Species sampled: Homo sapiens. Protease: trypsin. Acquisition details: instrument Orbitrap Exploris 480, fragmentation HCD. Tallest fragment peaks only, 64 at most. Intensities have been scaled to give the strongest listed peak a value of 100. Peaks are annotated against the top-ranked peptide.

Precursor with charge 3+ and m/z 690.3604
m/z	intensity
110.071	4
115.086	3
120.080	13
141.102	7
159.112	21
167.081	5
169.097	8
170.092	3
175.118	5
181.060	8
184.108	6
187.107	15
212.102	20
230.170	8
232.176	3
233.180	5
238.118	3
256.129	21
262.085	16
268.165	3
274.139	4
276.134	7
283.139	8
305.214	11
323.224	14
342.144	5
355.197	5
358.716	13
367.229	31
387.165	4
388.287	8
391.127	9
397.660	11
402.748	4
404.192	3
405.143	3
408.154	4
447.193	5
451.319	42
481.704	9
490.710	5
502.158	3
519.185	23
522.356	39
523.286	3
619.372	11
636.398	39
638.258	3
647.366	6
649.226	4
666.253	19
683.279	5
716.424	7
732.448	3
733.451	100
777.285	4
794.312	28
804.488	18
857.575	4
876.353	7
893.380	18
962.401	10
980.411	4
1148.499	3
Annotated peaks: 451.319 (y1 +K(tmtpro)); 522.356 (y2 +A); 636.398 (y3 +N); 733.451 (y4 +P); 367.229 (y4++); 804.488 (y5 +A); 402.748 (y5++); 262.085 (b2 +NM(ox)); 391.127 (b3 +E); 519.185 (b4 +Q); 666.253 (b5 +F); 794.312 (b6 +Q); 893.380 (b7 +V); 980.411 (b8 +S); 619.372 (y3-NH3); 716.424 (y4-NH3); 358.716 (y4-NH3++); 502.158 (b4-NH3); 649.226 (b5-NH3); 777.285 (b6-NH3); 876.353 (b7-NH3); 962.401 (b8-H2O); 1148.499 (b10-H2O); 638.258 (a5); 141.102 (internal-AP-CO); 159.112 (internal-VS-CO); 169.097 (internal-AP); 184.108 (internal-PN-CO); 187.107 (internal-VS); 212.102 (internal-PN); 256.129 (internal-SVS-H2O); 268.165 (internal-VAP); 274.139 (internal-SVS); 276.134 (internal-QF); 283.139 (internal-APN); 355.197 (internal-SVAP); 404.192 (internal-QFQ); 405.143 (internal-M(ox)EQ); 120.080 (immonium F); 305.214 (whole tag)
Plausible peptides:
#1 NM(ox)EQFQVSVSVAPNAK(tmtpro), probability 99%
PTMs: oxidation on M2 and a TMTpro tag on K16
Chemical formula: C83[13C]7H146N22[15N]2O29S
Theoretical neutral mass: 2068.0584 Da
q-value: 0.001
Species: Homo sapiens
Observed mass: 2068.059 Da
Residues the ladder does not order: N1-M2, V9-V11